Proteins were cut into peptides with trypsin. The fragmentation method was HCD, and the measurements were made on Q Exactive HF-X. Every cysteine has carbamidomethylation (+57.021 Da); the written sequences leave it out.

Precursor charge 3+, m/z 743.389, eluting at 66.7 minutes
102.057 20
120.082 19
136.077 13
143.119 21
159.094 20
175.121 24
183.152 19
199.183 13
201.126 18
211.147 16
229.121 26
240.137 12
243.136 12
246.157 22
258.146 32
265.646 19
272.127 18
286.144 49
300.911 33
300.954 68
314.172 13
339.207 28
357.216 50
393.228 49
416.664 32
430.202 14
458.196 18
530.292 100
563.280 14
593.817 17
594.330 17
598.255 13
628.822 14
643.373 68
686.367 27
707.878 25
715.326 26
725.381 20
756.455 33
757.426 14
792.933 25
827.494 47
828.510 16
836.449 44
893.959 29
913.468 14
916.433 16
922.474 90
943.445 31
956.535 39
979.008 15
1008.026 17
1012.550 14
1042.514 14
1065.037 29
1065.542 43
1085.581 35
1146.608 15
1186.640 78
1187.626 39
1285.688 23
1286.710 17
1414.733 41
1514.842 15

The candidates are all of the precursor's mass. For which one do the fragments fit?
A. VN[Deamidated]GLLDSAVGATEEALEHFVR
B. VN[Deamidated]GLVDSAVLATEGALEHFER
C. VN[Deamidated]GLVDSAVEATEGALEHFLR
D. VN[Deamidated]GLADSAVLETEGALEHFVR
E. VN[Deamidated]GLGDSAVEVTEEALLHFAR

Answer: E

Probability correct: 95%
Fragment ions: 102.057 is E immonium | 120.082 is F immonium | 175.121 is y1 | 201.126 is VT internal | 229.121 is VE internal | 240.137 is SAV-H2O internal | 246.157 is y2 | 258.146 is SAV internal | 265.646 is y4²⁺ | 272.127 is b3 | 286.144 is N[Deamidated]GL internal | 314.172 is EAL internal | 393.228 is y3 | 530.292 is y4 | 593.817 is y10²⁺ | 643.373 is y5 | 707.878 is y12²⁺ | 715.326 is b8 | 756.455 is y6 | 792.933 is y14²⁺ | 827.494 is y7 | 836.449 is y15²⁺ | 893.959 is y16²⁺ | 913.468 is y17-H2O²⁺ | 922.474 is y17²⁺ | 943.445 is b10 | 956.535 is y8 | 979.008 is y18²⁺ | 1042.514 is b11 | 1065.037 is y20²⁺ | 1065.542 is y20²⁺ 13C | 1085.581 is y9 | 1186.640 is y10 | 1285.688 is y11 | 1414.733 is y12